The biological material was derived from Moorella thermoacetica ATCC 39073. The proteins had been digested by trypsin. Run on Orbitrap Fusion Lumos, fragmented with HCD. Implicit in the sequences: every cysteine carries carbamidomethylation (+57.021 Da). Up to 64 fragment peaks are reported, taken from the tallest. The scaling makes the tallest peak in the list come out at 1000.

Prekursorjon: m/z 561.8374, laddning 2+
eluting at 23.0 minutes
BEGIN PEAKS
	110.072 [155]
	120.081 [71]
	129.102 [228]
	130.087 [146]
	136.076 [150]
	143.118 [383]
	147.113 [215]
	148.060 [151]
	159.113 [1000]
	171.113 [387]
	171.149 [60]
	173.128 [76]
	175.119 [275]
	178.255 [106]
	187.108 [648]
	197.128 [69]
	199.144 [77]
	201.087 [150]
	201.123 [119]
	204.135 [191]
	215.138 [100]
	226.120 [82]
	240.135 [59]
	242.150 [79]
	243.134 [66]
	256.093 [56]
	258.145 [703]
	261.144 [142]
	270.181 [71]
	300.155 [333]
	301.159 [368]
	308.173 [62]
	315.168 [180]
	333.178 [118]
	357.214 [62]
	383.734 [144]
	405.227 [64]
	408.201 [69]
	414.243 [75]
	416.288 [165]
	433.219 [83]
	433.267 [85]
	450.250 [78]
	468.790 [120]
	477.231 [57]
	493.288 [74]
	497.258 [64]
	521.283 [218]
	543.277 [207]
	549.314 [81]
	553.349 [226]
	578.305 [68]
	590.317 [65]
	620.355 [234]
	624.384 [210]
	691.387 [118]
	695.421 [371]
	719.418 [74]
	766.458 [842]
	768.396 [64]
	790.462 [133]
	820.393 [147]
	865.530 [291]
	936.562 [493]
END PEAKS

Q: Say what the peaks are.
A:
ion	m/z
y1 +K	147.113
y4 +GLV	416.288
y5 +H	553.349
y6 +A	624.384
y7 +A	695.421
y8 +A	766.458
y8^2+	383.734
y9 +V	865.530
y9^2+	433.267
y10 +A	936.562
y10^2+	468.790
b2 +SV	187.108
b3 +A	258.145
b4 +V	357.214
y1-H2O	129.102
y1-NH3	130.087
b3-H2O	240.135
a2	159.113
int(VA-CO)	143.118
int(VA)	171.113
int(AVA)	242.150
int(VAV)	270.181
int(HGL)	308.173
H immonium	110.072

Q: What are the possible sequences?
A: SVAVAAAHGLVK
Confidence: very strong, 99%
Next best: none

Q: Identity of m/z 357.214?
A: m/z 357.214 corresponds to b4, i.e. the first 4 residues (SVAV), charge 1+.

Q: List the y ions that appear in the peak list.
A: y1, y4, y5, y6, y7, y8, y9 and y10.